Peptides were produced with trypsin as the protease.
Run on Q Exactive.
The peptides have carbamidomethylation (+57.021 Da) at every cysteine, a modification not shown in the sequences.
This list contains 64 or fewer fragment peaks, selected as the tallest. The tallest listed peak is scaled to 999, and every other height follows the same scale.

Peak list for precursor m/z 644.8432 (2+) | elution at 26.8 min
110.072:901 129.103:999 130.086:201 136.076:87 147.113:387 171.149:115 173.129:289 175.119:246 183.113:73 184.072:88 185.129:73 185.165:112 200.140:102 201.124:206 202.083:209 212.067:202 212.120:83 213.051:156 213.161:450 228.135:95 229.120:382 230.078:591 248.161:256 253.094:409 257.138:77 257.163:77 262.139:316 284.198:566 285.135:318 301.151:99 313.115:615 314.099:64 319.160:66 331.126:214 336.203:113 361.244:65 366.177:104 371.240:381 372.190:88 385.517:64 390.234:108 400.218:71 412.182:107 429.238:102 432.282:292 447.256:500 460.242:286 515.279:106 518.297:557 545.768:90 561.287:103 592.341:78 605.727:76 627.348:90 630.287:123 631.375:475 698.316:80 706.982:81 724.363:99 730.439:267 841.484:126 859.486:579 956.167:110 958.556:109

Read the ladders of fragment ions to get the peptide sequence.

The precursor, m/z 644.8432 with charge state 2+, has neutral mass 1287.672 Da.

The y ions, taken from the C-terminus, build up from water plus a proton (19.018):
y1 147.113: +128.095 = K
y2 262.139: +115.026 = D
y3 390.234: +128.095 = K
y4 447.256: +57.022 = G
y5 518.297: +71.041 = A
y6 631.375: +113.078 = L/I
y7 730.439: +99.064 = V
y8 859.486: +129.047 = E
y9 958.556: +99.070 = V
From the end of the y ladder to the whole peptide (MH+): 330.12 = an unread stretch

b ladder, starting at 1.007 for a proton, read from the N-terminus:
b2 230.078: +229.071 = maybe D + N; order not shown
b3 331.126: +101.048 = T

From these steps alone: <229.071>TVEVLAGKDK. Leu and Ile weigh the same, so both are written L.

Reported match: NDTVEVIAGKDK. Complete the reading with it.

Gap 229.071 -> ND (229.070)
Calculated mass 1287.667 Da; observed 1287.672 Da.

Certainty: 99%
Annotation: y1 147.113, y2 262.139, y3 390.234, y4 447.256, y5 518.297, y6 631.375, y7 730.439, y8 859.486, y9 958.556, b2 230.078, b3 331.126, y1-H2O 129.103, y1-NH3 130.086, y8-H2O 841.484, b2-H2O 212.067, b2-NH3 213.051, b3-H2O 313.115, b3-NH3 314.099, b4-H2O 412.182, a2 202.083, internal TV-CO 173.129, internal TV-H2O 183.113, internal IA 185.129, internal VI-CO 185.165, internal TV 201.124, internal VI 213.161, internal VE 229.120, internal VIA 284.198, internal GKD 301.151, internal AGKD 372.190